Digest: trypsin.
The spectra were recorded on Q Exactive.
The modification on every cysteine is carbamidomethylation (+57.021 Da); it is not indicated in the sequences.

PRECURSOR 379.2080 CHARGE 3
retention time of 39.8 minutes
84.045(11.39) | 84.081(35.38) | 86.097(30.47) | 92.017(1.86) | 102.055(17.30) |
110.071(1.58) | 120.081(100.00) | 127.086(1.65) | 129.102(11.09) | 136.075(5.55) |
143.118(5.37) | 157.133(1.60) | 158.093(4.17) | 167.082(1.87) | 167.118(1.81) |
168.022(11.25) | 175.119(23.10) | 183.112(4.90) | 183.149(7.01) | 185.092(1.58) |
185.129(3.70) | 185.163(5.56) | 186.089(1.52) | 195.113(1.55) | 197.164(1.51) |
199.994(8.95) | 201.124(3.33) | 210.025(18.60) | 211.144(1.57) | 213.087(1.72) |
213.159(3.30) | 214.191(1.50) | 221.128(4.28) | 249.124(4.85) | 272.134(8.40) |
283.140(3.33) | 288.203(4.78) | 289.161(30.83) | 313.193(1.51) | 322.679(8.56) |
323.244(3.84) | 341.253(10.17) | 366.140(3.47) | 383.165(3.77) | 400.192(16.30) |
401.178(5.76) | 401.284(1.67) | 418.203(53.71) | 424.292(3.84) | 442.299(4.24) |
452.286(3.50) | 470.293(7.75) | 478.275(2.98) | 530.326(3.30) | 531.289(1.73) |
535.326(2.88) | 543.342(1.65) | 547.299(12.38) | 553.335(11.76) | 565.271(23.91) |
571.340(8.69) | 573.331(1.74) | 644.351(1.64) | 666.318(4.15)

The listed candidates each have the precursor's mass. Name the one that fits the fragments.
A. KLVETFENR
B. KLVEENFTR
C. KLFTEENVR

Best fit: A

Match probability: 99%
Fragment ions:
ion	m/z
imm(F)	120.08
y3	418.20
imm(K-NH3)	84.08
y2	289.16
imm(L/I)	86.10
y4	565.27
y1	175.12
imm(E)	102.06
y3-H2O	400.19
b5-H2O	553.34
imm(E-H2O)	84.05
b3	341.25
b5	571.34
y2-NH3	272.13
b4	470.29
y3-NH3	401.18
internal LV-CO	185.16
internal TF	249.12
internal TF-CO	221.13
a4	442.30
y1-NH3	158.09
y5	666.32
b3-H2O	323.24
b4-H2O	452.29
y4++	283.14
internal LV	213.16
a2	214.19